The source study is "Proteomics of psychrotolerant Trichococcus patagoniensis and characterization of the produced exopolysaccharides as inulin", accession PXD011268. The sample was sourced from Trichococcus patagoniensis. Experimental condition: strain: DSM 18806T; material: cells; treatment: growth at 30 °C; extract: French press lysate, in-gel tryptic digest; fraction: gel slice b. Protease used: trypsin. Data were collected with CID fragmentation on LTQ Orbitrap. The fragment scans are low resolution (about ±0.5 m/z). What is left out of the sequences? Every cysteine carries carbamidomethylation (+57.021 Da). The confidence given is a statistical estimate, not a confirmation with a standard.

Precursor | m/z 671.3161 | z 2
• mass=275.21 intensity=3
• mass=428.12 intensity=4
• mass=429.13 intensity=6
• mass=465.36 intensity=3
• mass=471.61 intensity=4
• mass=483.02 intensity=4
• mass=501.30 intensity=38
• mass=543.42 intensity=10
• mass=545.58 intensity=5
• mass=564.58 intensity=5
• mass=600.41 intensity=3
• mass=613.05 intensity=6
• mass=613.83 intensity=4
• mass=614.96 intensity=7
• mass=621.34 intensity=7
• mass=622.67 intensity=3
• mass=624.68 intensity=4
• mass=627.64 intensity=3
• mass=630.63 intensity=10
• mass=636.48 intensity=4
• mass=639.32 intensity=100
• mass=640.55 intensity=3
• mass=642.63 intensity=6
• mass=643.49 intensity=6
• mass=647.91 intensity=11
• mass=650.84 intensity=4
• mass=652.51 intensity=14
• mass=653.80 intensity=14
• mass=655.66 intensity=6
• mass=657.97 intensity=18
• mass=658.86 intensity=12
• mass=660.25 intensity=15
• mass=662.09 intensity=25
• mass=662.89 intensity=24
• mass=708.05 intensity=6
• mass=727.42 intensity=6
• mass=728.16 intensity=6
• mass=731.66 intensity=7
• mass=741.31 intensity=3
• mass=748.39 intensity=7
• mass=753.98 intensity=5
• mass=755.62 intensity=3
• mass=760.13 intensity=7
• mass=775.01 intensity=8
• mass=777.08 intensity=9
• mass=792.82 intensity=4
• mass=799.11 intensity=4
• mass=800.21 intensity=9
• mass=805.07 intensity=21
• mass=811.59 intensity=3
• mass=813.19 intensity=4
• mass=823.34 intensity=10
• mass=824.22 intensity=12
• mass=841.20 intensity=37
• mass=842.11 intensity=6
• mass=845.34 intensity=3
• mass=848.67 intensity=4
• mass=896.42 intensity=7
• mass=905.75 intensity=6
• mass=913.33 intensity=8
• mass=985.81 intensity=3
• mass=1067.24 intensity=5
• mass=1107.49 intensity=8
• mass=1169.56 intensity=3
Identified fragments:
275.21	y3+
429.13	b4+
501.30	y5+
543.42	b5+
662.09	parent-H2O++
728.16	b7+
823.34	b8-H2O+
824.22	b8-NH3+
841.20	b8+
842.11	b8+ iso1
896.42	y9-NH3+
913.33	y9+
Sequence: SM(ox)GHNGQIPEGAK 99%
PTMs: oxidation on M2
Formula: C54H88N18O20S
Precursor error: +2.5 ppm
Backbone bonds with an ion: 5 of 12
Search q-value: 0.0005
Species: Trichococcus patagoniensis
Measured neutral mass: 1340.618 Da
Order taken from the database: S1-H4, G6-Q7, P9-E10, G11-K13